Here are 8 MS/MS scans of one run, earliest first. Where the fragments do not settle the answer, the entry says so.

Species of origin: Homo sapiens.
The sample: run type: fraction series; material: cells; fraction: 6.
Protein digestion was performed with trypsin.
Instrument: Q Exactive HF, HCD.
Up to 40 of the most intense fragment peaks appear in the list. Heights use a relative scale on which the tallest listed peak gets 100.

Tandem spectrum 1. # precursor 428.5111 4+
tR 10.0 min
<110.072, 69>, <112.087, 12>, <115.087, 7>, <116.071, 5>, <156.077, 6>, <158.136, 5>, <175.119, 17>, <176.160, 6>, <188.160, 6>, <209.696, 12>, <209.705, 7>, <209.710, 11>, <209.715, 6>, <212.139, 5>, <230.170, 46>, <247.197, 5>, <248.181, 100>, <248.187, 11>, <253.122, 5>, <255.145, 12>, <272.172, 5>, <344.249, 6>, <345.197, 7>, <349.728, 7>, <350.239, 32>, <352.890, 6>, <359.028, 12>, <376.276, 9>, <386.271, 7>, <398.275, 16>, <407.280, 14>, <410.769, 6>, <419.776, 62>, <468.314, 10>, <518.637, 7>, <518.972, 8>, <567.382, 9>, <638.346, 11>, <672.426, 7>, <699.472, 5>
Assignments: nothing assigned
Best hit: no reliable match
Precursor neutral mass: 1710.015 Da

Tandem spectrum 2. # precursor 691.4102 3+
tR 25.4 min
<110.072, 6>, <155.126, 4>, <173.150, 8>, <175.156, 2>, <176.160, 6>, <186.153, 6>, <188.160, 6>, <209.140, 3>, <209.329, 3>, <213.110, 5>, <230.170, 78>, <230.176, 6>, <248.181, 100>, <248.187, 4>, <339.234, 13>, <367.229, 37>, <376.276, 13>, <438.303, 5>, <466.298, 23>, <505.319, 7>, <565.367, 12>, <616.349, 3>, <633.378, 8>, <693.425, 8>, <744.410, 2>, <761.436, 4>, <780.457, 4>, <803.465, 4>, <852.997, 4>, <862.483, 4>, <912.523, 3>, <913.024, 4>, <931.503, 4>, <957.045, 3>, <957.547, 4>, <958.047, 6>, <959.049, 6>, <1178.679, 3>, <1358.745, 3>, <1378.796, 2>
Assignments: nothing assigned
Best hit: no reliable match
Precursor neutral mass: 2071.209 Da

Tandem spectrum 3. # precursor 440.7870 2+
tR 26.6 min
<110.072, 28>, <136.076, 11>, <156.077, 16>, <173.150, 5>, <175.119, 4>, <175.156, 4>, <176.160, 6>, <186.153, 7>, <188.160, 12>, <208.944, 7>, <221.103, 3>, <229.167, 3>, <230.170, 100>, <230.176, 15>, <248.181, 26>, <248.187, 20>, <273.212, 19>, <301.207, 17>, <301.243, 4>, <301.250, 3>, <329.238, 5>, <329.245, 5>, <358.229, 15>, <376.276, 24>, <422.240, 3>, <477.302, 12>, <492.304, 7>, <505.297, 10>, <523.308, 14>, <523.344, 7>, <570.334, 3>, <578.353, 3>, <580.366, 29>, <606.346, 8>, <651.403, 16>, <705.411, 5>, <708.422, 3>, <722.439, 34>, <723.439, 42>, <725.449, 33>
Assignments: nothing assigned
Best hit: no confident match
Precursor neutral mass: 879.559 Da

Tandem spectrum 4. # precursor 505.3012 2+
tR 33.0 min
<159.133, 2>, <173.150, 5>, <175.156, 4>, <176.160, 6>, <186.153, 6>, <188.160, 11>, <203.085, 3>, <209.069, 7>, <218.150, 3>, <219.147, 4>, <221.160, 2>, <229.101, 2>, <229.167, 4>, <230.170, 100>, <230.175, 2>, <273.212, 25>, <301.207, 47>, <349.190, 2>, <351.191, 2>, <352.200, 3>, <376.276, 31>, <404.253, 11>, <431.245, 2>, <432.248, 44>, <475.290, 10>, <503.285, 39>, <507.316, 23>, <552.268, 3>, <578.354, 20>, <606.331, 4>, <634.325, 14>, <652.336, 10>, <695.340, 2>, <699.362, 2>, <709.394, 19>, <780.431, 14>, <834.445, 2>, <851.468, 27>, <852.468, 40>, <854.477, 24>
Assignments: nothing assigned
Best hit: unknown
Precursor neutral mass: 1008.588 Da

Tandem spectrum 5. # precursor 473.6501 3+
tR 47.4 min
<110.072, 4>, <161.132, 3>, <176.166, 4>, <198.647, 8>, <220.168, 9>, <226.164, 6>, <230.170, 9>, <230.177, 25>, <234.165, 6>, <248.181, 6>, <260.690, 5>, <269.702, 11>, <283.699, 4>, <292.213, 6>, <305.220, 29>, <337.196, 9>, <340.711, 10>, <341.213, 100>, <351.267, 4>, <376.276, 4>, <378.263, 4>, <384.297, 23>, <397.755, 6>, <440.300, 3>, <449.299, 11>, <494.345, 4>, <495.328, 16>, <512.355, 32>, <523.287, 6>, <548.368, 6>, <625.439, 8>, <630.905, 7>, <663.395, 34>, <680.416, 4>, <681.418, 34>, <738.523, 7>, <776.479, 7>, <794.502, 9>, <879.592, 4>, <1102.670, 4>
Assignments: nothing assigned
Best hit: not identified
Precursor neutral mass: 1417.928 Da

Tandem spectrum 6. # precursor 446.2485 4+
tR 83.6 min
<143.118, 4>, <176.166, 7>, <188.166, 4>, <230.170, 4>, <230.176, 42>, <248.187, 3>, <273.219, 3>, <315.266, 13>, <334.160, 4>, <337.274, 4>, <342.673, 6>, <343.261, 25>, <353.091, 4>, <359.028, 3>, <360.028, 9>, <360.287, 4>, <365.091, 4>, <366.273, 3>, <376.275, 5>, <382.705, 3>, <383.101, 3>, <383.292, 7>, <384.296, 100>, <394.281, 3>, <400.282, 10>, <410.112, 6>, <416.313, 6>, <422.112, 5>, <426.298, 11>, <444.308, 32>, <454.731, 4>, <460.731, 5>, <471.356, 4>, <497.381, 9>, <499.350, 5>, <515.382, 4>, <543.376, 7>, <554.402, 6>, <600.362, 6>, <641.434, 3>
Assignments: nothing assigned
Best hit: no peptide assigned
Precursor neutral mass: 1780.965 Da

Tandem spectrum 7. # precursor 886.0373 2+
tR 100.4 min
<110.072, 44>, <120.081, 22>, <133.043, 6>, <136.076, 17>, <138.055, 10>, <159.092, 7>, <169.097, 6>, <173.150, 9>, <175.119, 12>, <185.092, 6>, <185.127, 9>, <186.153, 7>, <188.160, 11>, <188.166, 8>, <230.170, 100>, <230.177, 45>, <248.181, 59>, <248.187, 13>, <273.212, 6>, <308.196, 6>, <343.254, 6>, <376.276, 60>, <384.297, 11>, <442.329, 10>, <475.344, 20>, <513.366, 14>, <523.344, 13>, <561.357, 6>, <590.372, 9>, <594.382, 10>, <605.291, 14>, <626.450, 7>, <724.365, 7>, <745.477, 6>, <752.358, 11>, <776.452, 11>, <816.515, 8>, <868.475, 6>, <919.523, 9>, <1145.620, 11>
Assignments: nothing assigned
Best hit: no peptide assigned
Precursor neutral mass: 1770.060 Da

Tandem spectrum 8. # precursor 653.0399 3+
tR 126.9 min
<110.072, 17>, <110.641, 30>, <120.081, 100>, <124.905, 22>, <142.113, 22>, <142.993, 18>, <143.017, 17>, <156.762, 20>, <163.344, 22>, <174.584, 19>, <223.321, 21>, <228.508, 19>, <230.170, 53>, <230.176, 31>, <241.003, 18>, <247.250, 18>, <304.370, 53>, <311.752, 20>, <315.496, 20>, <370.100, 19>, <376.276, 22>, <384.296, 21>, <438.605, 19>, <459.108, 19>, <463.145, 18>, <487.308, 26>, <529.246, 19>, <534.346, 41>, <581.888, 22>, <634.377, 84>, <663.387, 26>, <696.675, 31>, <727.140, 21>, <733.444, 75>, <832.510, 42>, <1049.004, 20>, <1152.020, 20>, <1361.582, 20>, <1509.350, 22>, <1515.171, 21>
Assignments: 376.276 [y1 +K(+229.16)] | 534.346 [y3 +SA] | 663.387 [y4 +E] | 487.308 [b3 +(+229.16)-GSI] | 634.377 [b4 +F] | 733.444 [b5 +V] | 832.510 [b6 +V] | 120.081 [immonium F] | 230.170 [whole tag]
Best hit: (+229.16)-GSIFVVFDSIESAK(+229.16) (95%)
Modifications: a TMT 6/10/11-plex tag on the N-terminus and a TMT 6/10/11-plex tag on K14
Elemental formula: C85[13C]8H147N17[15N]2O26
Precursor error: +0.3 ppm
Organism: Homo sapiens
Precursor neutral mass: 1956.098 Da